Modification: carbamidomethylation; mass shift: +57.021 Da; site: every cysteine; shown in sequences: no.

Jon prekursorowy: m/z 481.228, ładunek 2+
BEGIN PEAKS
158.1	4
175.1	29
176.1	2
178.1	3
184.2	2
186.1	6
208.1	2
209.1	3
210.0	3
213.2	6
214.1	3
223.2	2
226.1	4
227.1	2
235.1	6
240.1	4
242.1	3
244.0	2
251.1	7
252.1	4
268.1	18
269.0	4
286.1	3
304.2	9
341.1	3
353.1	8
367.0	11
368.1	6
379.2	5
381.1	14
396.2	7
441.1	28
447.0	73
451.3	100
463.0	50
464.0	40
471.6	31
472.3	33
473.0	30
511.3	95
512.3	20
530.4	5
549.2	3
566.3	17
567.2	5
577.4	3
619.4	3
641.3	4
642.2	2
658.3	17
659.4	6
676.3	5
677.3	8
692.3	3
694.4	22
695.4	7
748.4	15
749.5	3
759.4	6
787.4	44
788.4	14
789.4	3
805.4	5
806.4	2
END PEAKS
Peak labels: y1+ 175.1; y2+ 304.2; y3+ 451.3; y4+ 566.3; y5+ 694.4; b2+ 268.1; b3+ 396.2; b4+ 511.3; b5+ 658.3; b6+ 787.4; y1-NH3+ 158.1; y4-NH3+ 549.2; y5-H2O+ 676.3; y5-NH3+ 677.3; b2-NH3+ 251.1; b3-NH3+ 379.2; b5-NH3+ 641.3; a2+ 240.1; parent-H2O++ 472.3; b4+ M+1 512.3; y4+ M+1 567.2; b5-NH3+ M+1 642.2; b5+ M+1 659.4; y5+ M+1 695.4; b6+ M+1 788.4
Proposed peptide: (pyro)-QRQDFER, almost certain
Modifications: cyclisation to pyroglutamate on the N-terminus; Molecular formula: C40H60N14O14; Explained intensity: 55%; Bond coverage: 5 of 6; Source protein: Transcription regulatory protein SNF6 (SNF6, P18888); Precursor neutral mass: 960.441 Da

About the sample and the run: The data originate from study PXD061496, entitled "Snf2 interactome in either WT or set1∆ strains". This one is from Saccharomyces cerevisiae. Conditions of this sample: material: Snf2-GFP affinity purification; extract: GFP nanobody pull-down, in-gel trypsin digest. The proteins were cleaved with trypsin. For these measurements the instrument was Orbitrap Fusion. Fragment masses are of low resolution, good to about 0.5 m/z.